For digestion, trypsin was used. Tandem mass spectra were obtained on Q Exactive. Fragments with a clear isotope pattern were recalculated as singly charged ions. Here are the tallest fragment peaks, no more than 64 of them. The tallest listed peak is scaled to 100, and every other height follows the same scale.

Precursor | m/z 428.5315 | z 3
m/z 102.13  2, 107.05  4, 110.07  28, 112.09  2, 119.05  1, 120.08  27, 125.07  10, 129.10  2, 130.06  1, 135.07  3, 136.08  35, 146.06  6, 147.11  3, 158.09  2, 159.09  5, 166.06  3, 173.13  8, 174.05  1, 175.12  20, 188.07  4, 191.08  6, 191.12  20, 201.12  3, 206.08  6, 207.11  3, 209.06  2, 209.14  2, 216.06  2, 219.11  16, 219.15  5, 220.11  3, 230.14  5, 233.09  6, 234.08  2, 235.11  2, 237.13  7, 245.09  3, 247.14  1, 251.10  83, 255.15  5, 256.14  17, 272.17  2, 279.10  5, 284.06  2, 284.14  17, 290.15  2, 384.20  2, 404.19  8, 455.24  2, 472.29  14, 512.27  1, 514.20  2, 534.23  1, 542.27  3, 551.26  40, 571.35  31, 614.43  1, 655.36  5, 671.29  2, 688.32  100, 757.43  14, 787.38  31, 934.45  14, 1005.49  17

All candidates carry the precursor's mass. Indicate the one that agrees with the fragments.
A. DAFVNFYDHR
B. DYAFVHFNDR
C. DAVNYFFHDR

Choose B, DYAFVHFNDR.

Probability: 99%
Annotation: {"y5": 688.32, "a2": 251.10, "y4": 551.26, "Imm-Y": 136.08, "y6": 787.38, "Imm-H": 110.07, "Imm-F": 120.08, "int. AF-CO": 191.12, "y1": 175.12, "y8": 1005.49, "int. AF": 219.11, "y7": 934.45, "y3": 404.19, "int. VH": 237.13, "b2": 279.10, "int. FV-CO": 219.15, "int. YA-CO": 207.11, "int. FVH": 384.20, "int. HFND": 514.20, "int. YA": 235.11, "int. AFVH": 455.24, "Imm-R-NH3": 112.09, "y5-NH3": 671.29, "y1-NH3": 158.09, "int. VH-CO": 209.14, "y2": 290.15, "int. FV": 247.14, "y4-NH3": 534.23}